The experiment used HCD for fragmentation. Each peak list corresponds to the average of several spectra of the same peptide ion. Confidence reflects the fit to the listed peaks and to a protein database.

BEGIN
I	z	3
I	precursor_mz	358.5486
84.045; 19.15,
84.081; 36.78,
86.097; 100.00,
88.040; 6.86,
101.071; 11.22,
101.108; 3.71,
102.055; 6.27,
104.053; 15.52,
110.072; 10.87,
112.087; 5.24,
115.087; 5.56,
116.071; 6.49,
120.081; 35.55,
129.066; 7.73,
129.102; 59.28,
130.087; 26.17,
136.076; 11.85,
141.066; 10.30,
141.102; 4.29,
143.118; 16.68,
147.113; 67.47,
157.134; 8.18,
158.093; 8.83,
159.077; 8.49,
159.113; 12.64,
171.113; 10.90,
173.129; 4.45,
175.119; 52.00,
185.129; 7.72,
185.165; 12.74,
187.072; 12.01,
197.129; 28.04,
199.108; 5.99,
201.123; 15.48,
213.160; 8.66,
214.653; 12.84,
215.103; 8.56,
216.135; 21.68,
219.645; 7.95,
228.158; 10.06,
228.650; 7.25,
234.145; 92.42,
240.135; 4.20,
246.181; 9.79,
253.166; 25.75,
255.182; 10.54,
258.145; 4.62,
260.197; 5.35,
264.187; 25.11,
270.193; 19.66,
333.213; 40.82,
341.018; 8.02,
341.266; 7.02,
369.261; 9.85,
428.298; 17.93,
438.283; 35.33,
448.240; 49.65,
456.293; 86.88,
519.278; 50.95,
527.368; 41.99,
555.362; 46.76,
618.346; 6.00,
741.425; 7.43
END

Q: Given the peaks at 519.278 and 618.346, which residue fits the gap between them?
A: The interval measures 99.068 and matches valine (V), residue mass 99.068.

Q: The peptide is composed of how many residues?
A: Residue count: 10.

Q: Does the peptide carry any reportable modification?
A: None.

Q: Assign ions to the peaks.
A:
147.113 → y1 +K
234.145 → y2 +S
333.213 → y3 +V
448.240 → y4 +D
519.278 → y5 +A
618.346 → y6 +V
270.193 → b2 +LR
369.261 → b3 +V
456.293 → b4 +S
228.650 → b4²⁺
555.362 → b5 +V
741.425 → b7 +AD
129.102 → y1-H2O
130.087 → y1-NH3
216.135 → y2-H2O
253.166 → b2-NH3
438.283 → b4-H2O
219.645 → b4-H2O²⁺
341.266 → a3
428.298 → a4
527.368 → a5
143.118 → internal VA-CO
159.077 → internal AD-CO
171.113 → internal VA
187.072 → internal AD
215.103 → internal DV
240.135 → internal SVA-H2O
258.145 → internal SVA
84.081 → Imm-K-NH3
86.097 → Imm-L/I
88.040 → Imm-D
101.108 → Imm-K
112.087 → Imm-R-NH3

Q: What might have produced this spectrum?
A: LRVSVADVSK (prob. 0.99)